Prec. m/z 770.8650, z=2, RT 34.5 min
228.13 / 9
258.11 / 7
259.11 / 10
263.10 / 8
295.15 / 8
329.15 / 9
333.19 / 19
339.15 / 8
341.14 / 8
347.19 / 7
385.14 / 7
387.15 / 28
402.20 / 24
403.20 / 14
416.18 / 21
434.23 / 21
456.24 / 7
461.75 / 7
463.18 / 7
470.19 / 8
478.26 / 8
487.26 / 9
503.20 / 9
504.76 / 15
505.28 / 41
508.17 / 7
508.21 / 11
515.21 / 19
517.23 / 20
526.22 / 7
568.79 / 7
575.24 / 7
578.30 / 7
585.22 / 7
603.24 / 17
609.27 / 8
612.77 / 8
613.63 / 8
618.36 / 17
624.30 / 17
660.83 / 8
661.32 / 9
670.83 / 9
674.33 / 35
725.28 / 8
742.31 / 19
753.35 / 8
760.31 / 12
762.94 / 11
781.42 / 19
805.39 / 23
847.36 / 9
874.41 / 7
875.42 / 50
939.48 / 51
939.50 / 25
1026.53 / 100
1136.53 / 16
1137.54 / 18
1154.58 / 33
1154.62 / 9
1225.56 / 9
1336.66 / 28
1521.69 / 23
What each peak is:
y9 1026.53
y4 505.28
y10 1154.58
y12-H2O 1336.66
b4 387.15
y8 939.50
int(AEQS) 416.18
y3 434.23
b5 515.21
b8-H2O 742.31
y6 781.42
y2 333.19
y10-NH3 1137.54
y5 618.36
y9-H2O++ 504.76
b8 760.31
y4-H2O 487.26
y10-H2O++ 568.79
b6-NH3 585.22
b3 258.11
Putative peptide: DAAEQSGTYLATWK, almost certain, 99%
Molecular formula: C68H101N17O24; Mass error: -3.3 ppm; Matched intensity: 45%; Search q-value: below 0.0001; Observed mass: 1539.715 Da; Residues the ladder does not order: D1-A3, G7-T8, W13-K14

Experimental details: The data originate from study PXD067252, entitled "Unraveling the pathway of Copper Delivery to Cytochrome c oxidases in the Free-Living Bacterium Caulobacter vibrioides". Sample: Caulobacter vibrioides NA1000. Sample conditions: strain: NA1000; material: whole cells. The peptides result from digestion with trypsin. What were the spectra measured on? timsTOF Pro.